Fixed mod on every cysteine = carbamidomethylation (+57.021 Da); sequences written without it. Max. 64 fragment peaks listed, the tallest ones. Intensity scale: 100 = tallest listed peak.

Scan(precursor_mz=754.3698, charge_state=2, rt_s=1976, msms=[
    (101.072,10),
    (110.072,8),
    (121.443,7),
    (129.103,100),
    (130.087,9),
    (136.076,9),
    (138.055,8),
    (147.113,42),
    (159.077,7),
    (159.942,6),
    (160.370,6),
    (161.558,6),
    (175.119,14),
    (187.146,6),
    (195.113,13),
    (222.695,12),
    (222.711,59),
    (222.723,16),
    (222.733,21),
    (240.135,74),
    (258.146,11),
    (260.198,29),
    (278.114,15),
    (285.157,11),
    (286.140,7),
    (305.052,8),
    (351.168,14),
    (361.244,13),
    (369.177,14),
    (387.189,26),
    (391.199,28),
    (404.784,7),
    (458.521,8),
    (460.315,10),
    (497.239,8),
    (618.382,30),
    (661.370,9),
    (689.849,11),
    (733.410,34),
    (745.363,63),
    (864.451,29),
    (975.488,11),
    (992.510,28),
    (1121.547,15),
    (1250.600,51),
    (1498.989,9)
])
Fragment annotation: 147.113 y1 +K; 260.198 y2 +L; 361.244 y3 +T; 460.315 y4 +V; 618.382 y6 +GT; 733.410 y7 +D; 864.451 y8 +M; 992.510 y9 +Q; 1121.547 y10 +E; 1250.600 y11 +E; 689.849 y12++ +K; 258.146 b2 +EK; 387.189 b3 +E; 129.103 y1-H2O; 130.087 y1-NH3; 975.488 y9-NH3; 240.135 b2-H2O; 369.177 b3-H2O; 745.363 precursor-H2O++; 159.077 int(GT); 101.072 imm Q
Suggested sequence: EKEEQMDGTVTLK
Certainty: firm, 99%
Mods: none | Chemical formula: C62H106N16O25S | Error: +1.0 ppm | Intensity explained: 66% | Protein: DNA damage-binding protein 1 (DDB1, Q16531) | Location: 286-298 | Neutral mass: 1506.725 Da | Stretches of unproven order: G8-T9

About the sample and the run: Species of origin: Homo sapiens. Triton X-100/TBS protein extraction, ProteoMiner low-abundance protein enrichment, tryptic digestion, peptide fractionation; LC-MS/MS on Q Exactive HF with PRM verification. The sample: material: bladder tissue; method: LC-MS/MS, Q Exactive HF. Fragmentation method: HCD.